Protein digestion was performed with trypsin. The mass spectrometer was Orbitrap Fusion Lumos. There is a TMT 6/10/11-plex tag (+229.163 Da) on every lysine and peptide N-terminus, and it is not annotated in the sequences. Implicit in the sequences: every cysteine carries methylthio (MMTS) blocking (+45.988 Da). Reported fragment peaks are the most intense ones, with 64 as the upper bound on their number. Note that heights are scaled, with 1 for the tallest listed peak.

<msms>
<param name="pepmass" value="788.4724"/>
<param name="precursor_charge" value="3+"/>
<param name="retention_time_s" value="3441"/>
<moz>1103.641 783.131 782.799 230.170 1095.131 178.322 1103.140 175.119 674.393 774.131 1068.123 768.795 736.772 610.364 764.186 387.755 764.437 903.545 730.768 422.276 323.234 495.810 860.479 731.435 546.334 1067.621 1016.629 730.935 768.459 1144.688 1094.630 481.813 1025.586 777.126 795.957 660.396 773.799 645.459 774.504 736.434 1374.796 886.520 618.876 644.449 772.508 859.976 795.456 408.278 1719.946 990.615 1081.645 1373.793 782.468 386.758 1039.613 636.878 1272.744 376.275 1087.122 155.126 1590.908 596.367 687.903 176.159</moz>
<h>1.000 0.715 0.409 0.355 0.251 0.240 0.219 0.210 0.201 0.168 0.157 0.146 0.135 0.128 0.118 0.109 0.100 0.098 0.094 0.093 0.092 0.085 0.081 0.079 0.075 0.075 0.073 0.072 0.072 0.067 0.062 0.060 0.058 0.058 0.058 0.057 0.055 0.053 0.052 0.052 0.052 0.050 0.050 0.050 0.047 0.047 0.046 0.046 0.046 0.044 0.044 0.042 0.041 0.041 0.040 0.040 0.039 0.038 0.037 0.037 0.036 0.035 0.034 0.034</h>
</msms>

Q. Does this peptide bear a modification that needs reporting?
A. The answer is no.

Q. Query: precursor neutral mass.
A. Using (m/z − 1.00728) × 3, the mass is 2362.395 Da.

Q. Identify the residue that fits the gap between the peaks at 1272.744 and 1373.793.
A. Gap 101.049: threonine (T), residue mass 101.048.

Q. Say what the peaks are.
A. y1 = 175.119 | y3 = 645.459 | y3²⁺ = 323.234 | y4 = 774.504 | y4²⁺ = 387.755 | y5 = 903.545 | y6 = 1016.629 | y7 = 1144.688 | y8 = 1272.744 | y8²⁺ = 636.878 | y9 = 1373.793 | y12 = 1719.946 | y12²⁺ = 860.479 | b2 = 644.449 | b3 = 772.508 | b3²⁺ = 386.758 | b4²⁺ = 422.276 | b5 = 990.615 | b5²⁺ = 495.810 | b6²⁺ = 546.334 | b7²⁺ = 610.364 | b8²⁺ = 674.393 | b9²⁺ = 730.935 | b10²⁺ = 795.456 | b11²⁺ = 859.976 | y5-NH3 = 886.520 | prec-H2O³⁺ = 782.468 | prec-NH3³⁺ = 782.799 | intact tag = 230.170 | b9²⁺ M+1 = 731.435 | prec-NH3³⁺ M+1 = 783.131 | b10²⁺ M+1 = 795.957 | y9 M+1 = 1374.796

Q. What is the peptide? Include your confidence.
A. GKQAFTQQIEELKR, 0.99

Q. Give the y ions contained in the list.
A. y1, y3, y4, y5, y6, y7, y8, y9 and y12.

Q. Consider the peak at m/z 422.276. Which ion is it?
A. The ion b4²⁺ gives the peak at m/z 422.276; it corresponds to the first 4 residues (GKQA), charge 2+.